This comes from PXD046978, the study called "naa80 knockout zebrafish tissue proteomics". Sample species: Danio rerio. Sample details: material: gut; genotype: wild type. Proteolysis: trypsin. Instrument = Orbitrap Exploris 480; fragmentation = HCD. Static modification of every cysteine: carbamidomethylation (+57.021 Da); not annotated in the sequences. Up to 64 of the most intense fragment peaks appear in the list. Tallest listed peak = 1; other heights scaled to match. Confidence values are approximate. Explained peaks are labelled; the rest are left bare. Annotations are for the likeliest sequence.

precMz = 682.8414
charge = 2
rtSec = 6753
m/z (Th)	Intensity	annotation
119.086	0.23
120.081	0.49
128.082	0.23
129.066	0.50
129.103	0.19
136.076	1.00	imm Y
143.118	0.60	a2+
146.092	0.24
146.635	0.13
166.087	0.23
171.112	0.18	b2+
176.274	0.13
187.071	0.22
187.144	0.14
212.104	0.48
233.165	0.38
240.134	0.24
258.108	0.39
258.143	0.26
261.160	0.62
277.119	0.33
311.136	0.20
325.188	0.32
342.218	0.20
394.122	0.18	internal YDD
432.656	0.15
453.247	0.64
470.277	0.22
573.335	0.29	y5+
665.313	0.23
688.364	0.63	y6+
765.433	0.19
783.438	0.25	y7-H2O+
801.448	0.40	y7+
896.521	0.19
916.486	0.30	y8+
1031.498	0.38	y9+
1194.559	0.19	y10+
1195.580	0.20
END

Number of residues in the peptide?
12 residues long.

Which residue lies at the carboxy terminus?
Arginine, written R.

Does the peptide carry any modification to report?
No reportable modification.

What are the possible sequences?
GIYDDIDADVLR (prob. 99%)

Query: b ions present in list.
b2.

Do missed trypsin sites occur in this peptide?
No site was missed.

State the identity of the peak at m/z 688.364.
You are looking at y6+ at m/z 688.364, which corresponds to the last 6 residues (DADVLR), charge 1+.

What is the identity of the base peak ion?
m/z 136.076 is assigned as imm Y, that is, the immonium ion of tyrosine.